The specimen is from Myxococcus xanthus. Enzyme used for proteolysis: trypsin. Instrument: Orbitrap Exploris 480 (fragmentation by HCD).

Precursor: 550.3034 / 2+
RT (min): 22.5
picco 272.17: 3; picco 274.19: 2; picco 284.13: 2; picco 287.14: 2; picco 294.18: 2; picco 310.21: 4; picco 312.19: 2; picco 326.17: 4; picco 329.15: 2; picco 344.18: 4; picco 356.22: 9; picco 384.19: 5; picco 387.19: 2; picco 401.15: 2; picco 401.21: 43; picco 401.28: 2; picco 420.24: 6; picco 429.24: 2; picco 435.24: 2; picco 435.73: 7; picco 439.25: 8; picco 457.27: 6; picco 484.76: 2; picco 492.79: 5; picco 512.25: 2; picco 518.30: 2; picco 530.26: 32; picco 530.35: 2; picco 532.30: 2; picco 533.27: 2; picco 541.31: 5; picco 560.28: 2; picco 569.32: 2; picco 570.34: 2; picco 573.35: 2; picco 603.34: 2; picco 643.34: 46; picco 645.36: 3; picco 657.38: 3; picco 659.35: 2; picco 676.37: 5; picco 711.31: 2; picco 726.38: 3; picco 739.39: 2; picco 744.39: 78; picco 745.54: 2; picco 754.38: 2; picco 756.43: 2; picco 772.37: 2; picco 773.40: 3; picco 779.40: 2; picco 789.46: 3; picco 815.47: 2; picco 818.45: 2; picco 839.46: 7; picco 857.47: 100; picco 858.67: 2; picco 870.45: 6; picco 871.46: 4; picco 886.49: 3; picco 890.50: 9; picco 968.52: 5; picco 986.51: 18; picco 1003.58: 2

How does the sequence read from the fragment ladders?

The precursor ion at m/z 550.3034 carries charge 2+, so its neutral mass is 1098.592 Da.

Start at 19.018 (water plus a proton) and follow the y series from the C-terminus:
y 401.21: +382.19 = a gap that this step does not resolve
y 530.26: +129.05 = E
y 643.34: +113.08 = L/I
y 744.39: +101.05 = T
y 857.47: +113.08 = L/I
y 986.51: +129.04 = E
Gap from the last y ion to MH+: 113.09 = L/I

Reading the b ions from the N-terminus, with a proton (1.007) as the start:
b 356.22: +355.21 = a gap that this step does not resolve
b 457.27: +101.05 = T

Partial sequence: LELTLE<382.19>. L = Leu or Ile.

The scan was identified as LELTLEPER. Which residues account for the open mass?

Gap 382.19 -> PER (382.196)
Its calculated mass is 1098.592 Da, and the precursor gives 1098.592.

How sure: very strong, 99%
Peak annotations: 287.14 = y2-NH3 | 326.17 = internal ELT-H2O | 344.18 = internal ELT | 356.22 = b3 | 384.19 = y3-NH3 | 401.21 = y3 | 420.24 = y7-H2O²⁺ | 429.24 = y7²⁺ | 439.25 = b4-H2O | 457.27 = b4 | 484.76 = y8-H2O²⁺ | 530.26 = y4 | 643.34 = y5 | 726.38 = y6-H2O | 744.39 = y6 | 839.46 = y7-H2O | 857.47 = y7 | 986.51 = y8